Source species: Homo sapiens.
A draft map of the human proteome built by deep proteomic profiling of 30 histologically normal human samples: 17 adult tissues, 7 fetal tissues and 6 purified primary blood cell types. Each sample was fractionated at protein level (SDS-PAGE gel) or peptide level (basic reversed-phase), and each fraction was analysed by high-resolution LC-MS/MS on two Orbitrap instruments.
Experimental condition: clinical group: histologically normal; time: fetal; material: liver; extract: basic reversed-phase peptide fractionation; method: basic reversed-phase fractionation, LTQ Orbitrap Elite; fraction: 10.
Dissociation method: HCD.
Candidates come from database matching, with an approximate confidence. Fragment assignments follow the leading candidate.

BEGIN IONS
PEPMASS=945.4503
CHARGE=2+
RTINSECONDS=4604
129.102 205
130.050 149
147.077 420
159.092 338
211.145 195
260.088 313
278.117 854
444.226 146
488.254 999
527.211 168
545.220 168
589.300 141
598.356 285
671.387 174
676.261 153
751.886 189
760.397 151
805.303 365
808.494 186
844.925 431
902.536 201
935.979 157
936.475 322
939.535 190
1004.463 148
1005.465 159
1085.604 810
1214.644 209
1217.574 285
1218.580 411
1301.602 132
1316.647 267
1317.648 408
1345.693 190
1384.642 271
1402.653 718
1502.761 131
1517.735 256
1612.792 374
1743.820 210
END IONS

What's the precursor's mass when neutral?
1888.886 Da, obtained as 2 × (m/z − 1.00728).

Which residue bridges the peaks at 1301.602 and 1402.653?
Observed 101.051, residue mass 101.048, matched to threonine (T).

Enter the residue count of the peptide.
18 residues in total.

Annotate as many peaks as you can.
488.25 (y4) | 278.12 (y2) | 1085.60 (y10) | 1402.65 (b14) | 147.08 (y1) | 1612.79 (b16) | 805.30 (b8) | 260.09 (b3) | 598.36 (int(PLKGTT)) | 1384.64 (b14-H2O) | 1517.74 (y14) | 1743.82 (b17) | 1214.64 (y11) | 211.15 (int(PL)) | 1345.69 (y12) | 527.21 (b6-H2O) | 545.22 (b6) | 676.26 (b7) | 130.05 (y1-NH3) | 589.30 (y5) | 1301.60 (b13)

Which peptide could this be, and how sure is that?
#1 SGDLGDMEPLKGTTPLMQ - 0.99

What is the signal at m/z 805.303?
Identity of m/z 805.303: b8 - the first 8 residues (SGDLGDME), charge 1+.